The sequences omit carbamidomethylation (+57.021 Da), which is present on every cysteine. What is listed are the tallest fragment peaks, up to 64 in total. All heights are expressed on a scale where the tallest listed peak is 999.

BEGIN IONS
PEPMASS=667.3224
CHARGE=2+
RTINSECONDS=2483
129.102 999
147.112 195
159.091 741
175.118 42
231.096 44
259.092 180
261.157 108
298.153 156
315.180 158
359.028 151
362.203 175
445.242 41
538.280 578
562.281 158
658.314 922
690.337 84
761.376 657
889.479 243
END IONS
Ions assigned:
m/z 147.11: y1 +K
m/z 261.16: y2 +N
m/z 362.20: y3 +T
m/z 562.28: y5 +AE
m/z 690.34: y6 +Q
m/z 761.38: y7 +A
m/z 889.48: y8 +K
m/z 445.24: y8++
m/z 538.28: y9++ +W
m/z 259.09: b2 +EE
m/z 129.10: y1-H2O
m/z 231.10: a2
m/z 658.31: precursor-H2O++
m/z 315.18: internal WK
m/z 159.09: W immonium
Top hit: EEWKAQAETNK
Estimated confidence: secure
Alternatives: nothing close
Formula: C57H88N16O21; Precursor mass error: -0.6 ppm; Explained intensity: 94%; Backbone bonds with an ion: 8 of 10; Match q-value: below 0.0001; Residues whose order the peaks leave open: A7-E8

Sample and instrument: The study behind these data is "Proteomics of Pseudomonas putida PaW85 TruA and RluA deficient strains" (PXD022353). The sample originates from Pseudomonas putida KT2440. Experimental condition: strain: PaW85 (KT2440 isogenic); material: whole cells; genotype: rluA deletion; medium: M9 glucose + casamino acids; time: mid-log phase. The proteins underwent trypsin digestion. Data were collected on LTQ Orbitrap XL.